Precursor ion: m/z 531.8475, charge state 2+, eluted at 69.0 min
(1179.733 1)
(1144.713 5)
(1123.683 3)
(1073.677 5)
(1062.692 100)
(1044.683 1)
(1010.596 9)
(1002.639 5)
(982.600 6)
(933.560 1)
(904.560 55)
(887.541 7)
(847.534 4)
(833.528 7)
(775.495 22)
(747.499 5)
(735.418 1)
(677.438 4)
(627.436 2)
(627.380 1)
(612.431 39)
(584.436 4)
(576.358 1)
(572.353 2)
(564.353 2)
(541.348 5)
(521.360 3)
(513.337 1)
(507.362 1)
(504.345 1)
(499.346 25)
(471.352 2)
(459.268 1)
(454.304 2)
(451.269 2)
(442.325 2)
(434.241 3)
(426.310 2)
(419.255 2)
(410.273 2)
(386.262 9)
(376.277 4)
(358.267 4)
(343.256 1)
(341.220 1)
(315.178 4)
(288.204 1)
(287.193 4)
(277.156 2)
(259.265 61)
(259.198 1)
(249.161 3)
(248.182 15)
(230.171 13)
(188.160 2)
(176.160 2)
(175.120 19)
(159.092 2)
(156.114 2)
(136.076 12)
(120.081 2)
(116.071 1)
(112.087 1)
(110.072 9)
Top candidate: (tmt)-GVLLYLR, very high, 99%
Precursor error: +0.4 ppm; Backbone bonds with an ion: 6 of 6; Protein match: Riboflavin biosynthesis protein RibBA (ribBA, P17620); Location: 286-292
Ion assignments:
y1 +R	175.120
y2 +L	288.204
y3 +Y	451.269
y4 +L	564.353
y5 +L	677.438
b1 +(tmt)-G	287.193
b2 +V	386.262
b3 +L	499.346
b4 +L	612.431
b5 +Y	775.495
y3-NH3	434.241
a1	259.198
a2	358.267
a3	471.352
a4	584.436
a5	747.499
parent	1062.692
imm R-NH3	112.087
imm Y	136.076
cleaved tag	230.171

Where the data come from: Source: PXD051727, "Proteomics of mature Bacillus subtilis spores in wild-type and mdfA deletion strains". The sample under study is from Bacillus subtilis PY79. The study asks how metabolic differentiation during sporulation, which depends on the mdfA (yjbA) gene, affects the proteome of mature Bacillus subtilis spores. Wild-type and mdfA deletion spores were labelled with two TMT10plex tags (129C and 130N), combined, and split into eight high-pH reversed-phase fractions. Experimental condition: strain: PY79; material: mature spores; extract: high pH reversed-phase peptide fraction; fraction: 8. Cleavage enzyme: trypsin. Instrument | Orbitrap Fusion.